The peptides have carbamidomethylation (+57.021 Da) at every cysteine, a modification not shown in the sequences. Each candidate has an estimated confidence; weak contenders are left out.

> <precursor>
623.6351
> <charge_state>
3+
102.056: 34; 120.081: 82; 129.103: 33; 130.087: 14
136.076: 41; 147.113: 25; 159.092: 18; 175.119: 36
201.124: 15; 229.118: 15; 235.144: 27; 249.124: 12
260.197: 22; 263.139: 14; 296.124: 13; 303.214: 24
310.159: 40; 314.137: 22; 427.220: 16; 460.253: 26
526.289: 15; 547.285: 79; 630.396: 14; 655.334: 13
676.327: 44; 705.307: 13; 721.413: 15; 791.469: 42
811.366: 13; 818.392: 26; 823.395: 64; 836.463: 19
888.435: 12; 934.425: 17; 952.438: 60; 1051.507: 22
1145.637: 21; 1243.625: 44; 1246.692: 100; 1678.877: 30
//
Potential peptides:
1. VYEPDTLVEFESGVER | very strong
Modifications: none
Elemental formula: C83H125N19O30
Theoretical neutral mass: 1867.8840 Da
Share of listed intensity explained: 58%
Bonds covered: 9 of 15
Protein: Flagellar attachment zone protein 1 conserved domain-containing protein (1F7.250, Q586D0)
Residues: 2460-2475
Taxon: Trypanosoma brucei
Neutral mass: 1867.883 Da
Order not shown by the fragments: V1-Y2, E3-T6, G13-E15
Peak labels: Imm-F = 120.081; y5 = 547.285; y7 = 823.395; y8 = 952.438; y6 = 676.327; Imm-Y = 136.076; y1 = 175.119; Imm-E = 102.056; a2 = 235.144; y4 = 460.253; b7 = 818.392; PDT internal = 314.137; y9 = 1051.507; y8-H2O = 934.425; PDTL internal = 427.220; VE-CO internal = 201.124; VE internal = 229.118; PDTLV internal = 526.289; b2 = 263.139; PDT-H2O internal = 296.124; PDTLVE internal = 655.334; b6 = 705.307

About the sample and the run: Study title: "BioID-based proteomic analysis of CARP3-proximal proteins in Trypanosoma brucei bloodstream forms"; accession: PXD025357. Organism(s): Trypanosoma brucei. Recorded for this sample: material: cells; time: bloodstream form. The peptides result from digestion with trypsin. The mass spectrometer used for acquisition was Q Exactive. Fragments with a clear isotope pattern were recalculated as singly charged ions.